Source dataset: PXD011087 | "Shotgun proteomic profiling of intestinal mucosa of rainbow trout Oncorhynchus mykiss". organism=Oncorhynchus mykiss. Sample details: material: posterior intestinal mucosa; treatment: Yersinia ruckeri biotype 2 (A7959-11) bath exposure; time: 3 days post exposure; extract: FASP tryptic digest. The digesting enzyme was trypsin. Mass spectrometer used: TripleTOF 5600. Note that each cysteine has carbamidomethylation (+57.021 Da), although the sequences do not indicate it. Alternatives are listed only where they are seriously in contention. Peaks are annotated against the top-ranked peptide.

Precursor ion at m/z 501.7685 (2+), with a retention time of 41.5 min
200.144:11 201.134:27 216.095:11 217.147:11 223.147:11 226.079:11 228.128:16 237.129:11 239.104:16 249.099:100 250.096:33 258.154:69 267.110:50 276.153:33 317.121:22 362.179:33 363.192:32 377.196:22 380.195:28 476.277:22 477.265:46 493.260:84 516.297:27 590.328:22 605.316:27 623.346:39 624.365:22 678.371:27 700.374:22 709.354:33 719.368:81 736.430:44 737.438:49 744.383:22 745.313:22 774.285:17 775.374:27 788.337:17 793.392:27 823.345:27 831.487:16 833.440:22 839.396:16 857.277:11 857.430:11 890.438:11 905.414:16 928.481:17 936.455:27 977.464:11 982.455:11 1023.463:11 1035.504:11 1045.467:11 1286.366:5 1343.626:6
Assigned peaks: 249.099 is b2-H2O | 493.260 is prec-NH3 2+ | 267.110 is b2 | 736.430 is y6 | 623.346 is y5 | 362.179 is b3-H2O | 276.153 is y2 | 380.195 is b3 | 476.277 is y4
Leading candidate: EHLFSLEK (fairly high, 95%)
Molecular formula: C46H71N11O14
Calculated mass: 1001.5182 Da
Precursor mass error: +4.2 ppm
Intensity explained: 29%
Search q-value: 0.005
From protein: Uncharacterized protein (A0A8K9Y6B4)
Location: 303-310
Protein's organism: Oncorhynchus mykiss